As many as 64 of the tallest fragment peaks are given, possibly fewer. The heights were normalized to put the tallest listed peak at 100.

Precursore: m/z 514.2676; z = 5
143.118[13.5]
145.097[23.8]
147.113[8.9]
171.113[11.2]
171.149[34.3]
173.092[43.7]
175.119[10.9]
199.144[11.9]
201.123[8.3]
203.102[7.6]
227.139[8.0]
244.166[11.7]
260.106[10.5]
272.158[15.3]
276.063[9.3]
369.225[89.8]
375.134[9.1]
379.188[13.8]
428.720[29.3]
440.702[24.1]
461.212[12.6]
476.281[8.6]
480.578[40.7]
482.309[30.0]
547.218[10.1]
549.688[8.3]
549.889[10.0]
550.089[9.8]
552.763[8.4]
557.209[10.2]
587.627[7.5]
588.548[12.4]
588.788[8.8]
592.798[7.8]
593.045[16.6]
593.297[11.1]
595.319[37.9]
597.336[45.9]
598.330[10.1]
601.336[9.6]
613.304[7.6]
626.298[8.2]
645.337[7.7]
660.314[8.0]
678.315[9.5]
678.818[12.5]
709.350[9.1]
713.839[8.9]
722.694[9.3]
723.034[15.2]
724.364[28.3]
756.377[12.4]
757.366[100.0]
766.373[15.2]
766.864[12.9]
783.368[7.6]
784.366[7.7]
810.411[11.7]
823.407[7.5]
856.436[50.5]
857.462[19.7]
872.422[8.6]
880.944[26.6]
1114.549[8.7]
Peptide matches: {"VVTTNYKPVANHQYNIEYERK at M+1": "90%"}
PTMs: none
Calculated mass: 2565.2976 Da
Intensity explained: 24%
Bond coverage: 8 of 20
Protein's organism: Homo sapiens
Order not fixed by the main ion series: N5-K7, P8-Q13, Y14-I16, Y18-R20
Peak annotations:
m/z 147.113: y1
m/z 595.319: y4
m/z 724.364: y5
m/z 1114.549: y8
m/z 880.944: y14++
m/z 587.627: y14+++
m/z 722.694: y17+++
m/z 756.377: y18+++
m/z 199.144: b2
m/z 823.407: y13-H2O++
m/z 872.422: y14-NH3++
m/z 856.436: b15-H2O++
m/z 171.149: a2
m/z 723.034: y17+++ M+1

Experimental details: The sample material stems from Homo sapiens. Conditions of this sample: strain: NB4; material: cells; medium: RPMI-1640; method: label-free nanoLC-MS/MS, Q Exactive, Top10 HCD. Protease: trypsin. Fragmentation technique: HCD.